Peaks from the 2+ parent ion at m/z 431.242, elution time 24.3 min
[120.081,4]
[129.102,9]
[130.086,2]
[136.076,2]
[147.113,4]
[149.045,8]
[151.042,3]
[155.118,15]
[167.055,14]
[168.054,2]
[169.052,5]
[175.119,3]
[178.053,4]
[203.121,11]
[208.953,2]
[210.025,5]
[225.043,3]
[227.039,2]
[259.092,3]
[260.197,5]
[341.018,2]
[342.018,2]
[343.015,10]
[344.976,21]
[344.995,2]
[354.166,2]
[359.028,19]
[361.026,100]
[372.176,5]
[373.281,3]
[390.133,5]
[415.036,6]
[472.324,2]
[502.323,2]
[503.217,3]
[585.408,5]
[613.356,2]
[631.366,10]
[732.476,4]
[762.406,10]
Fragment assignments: 129.10 is y1-18, 130.09 is y1-17, 147.11 is y1, 203.12 is a2, 260.20 is y2, 373.28 is y3, 502.32 is y4, 613.36 is y5-18, 631.37 is y5, 762.41 is y6
Possible identities: {"VMEELLK": 0.99}
Formula: C38H68N8O12S
Calculated monoisotopic mass: 860.4677 Da
Explained intensity: 18%
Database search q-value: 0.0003
Observed mass: 860.469 Da
Stretches of unproven order: none

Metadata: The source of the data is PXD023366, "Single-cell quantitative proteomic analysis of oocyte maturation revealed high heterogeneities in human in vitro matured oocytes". This one is from Homo sapiens. Sample details: material: oocyte (single cell); time: metaphase II; treatment: in vitro maturation. Digestion enzyme: trypsin. The fragmentation method was HCD, and the measurements were made on Q Exactive HF.